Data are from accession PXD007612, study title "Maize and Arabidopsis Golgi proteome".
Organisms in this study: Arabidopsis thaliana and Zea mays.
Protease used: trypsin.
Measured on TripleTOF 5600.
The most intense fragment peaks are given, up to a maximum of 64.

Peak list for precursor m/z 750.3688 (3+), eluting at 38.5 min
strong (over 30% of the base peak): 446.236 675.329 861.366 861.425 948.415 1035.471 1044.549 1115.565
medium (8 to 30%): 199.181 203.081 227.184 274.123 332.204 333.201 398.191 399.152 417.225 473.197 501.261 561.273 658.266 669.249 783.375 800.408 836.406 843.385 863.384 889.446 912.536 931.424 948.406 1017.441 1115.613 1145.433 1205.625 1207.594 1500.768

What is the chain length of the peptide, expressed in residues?
Its length is 20 residues.

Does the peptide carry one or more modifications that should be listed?
Modifications to report: none.

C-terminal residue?
Lysine (K)

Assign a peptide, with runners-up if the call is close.
#1 LLDNDKTIMAVSSWNDNGQK, firm, 99%

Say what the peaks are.
1035.471  y9+
948.415  y8+
446.236  y4+
861.366  y7+
1044.549  b9+
675.329  y6+
1115.565  b10+
658.266  y6-NH3+
1017.441  y9-H2O+
561.273  y5+
843.385  y7-H2O+
931.424  y8-NH3+
199.181  a2+
227.184  b2+
274.123  internal-SW
332.204  y3+
417.225  internal-TIMA
473.197  internal-DNDK
783.375  b7-NH3+
800.408  b7+
836.406  b15-NH3++

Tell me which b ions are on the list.
b2, b7, b9 and b10.

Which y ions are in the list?
y3, y4, y5, y6, y7, y8 and y9.